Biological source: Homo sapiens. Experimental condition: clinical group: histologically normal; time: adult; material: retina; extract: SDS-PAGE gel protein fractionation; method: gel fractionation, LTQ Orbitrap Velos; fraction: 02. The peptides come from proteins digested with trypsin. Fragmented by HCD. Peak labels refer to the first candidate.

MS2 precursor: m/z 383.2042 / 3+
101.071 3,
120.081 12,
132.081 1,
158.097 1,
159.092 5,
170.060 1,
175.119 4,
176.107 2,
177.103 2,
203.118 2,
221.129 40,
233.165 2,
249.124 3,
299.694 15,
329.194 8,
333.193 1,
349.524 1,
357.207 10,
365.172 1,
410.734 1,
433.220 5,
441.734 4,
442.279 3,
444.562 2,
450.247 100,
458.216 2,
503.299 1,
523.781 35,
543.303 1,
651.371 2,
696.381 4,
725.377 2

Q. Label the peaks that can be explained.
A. 120.081 [imm. F] | 159.092 [imm. W] | 175.119 [y1] | 221.129 [a2] | 249.124 [b2] | 299.694 [y5++] | 329.194 [y3] | 349.524 [y8+++] | 357.207 [y6++] | 441.734 [y7-NH3++] | 442.279 [y4] | 450.247 [y7++] | 458.216 [WDR internal] | 523.781 [y8++] | 696.381 [y6-NH3]

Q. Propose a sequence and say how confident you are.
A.
1. TFWDRLPGR 99%